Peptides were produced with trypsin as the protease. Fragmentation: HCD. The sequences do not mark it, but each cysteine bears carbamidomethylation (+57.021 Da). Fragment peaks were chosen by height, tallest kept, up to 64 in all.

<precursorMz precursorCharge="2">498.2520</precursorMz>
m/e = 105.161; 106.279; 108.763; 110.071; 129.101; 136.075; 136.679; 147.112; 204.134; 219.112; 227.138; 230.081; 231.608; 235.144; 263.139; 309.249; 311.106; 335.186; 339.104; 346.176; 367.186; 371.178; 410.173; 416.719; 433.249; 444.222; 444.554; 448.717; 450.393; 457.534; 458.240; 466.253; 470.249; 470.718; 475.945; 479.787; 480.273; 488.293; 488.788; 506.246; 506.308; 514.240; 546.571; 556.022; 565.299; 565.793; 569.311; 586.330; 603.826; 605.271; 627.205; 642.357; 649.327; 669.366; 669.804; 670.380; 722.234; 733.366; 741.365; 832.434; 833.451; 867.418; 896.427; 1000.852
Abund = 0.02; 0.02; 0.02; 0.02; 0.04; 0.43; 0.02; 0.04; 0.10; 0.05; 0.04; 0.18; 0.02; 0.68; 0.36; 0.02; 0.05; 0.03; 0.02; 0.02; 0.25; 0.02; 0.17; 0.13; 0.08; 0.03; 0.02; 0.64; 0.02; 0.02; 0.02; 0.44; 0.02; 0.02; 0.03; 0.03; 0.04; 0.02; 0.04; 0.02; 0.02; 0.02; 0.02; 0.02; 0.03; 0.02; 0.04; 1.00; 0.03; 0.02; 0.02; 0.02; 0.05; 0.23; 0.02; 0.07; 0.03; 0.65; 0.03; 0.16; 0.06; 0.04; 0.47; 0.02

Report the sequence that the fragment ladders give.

The precursor m/z of 498.2520 at charge 2+ translates to a neutral mass of 994.489 Da.

y ions in order from the C-terminus, measured from water plus a proton (19.018):
y1 147.112: +128.094 = K
y2 204.134: +57.022 = G
y? 586.330: +382.196 = residues left unassigned
y? 733.366: +147.036 = M(+15.99)
y? 896.427: +163.061 = Y
From the last y ion to the intact peptide (MH+): 99.07 = V

b series | from N-terminus | start H+ (1.007):
b2 263.139: +262.132 = a gap (could be V + Y, in either order)
b3 410.173: +147.034 = M(+15.99)

Partial sequence: VYM[Oxidation]{382.196}GK.

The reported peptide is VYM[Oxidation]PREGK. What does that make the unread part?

PRE accounts for the 382.196 gap (calc. 382.196).
Its calculated mass is 994.491 Da, and the precursor gives 994.489.

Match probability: 98%
Ions assigned: 129.101 [y1-H2O], 136.075 [Imm-Y], 147.112 [y1], 204.134 [y2], 235.144 [a2], 263.139 [b2], 311.106 [int. YM[Oxidation]], 335.186 [y6-CH4SO^2], 346.176 [b3-CH4SO], 367.186 [y6^2], 410.173 [b3], 416.719 [y7-CH4SO^2], 448.717 [y7^2], 466.253 [precursor-CH4SO^2], 586.330 [y5], 669.366 [y6-CH4SO], 733.366 [y6], 832.434 [y7-CH4SO], 896.427 [y7]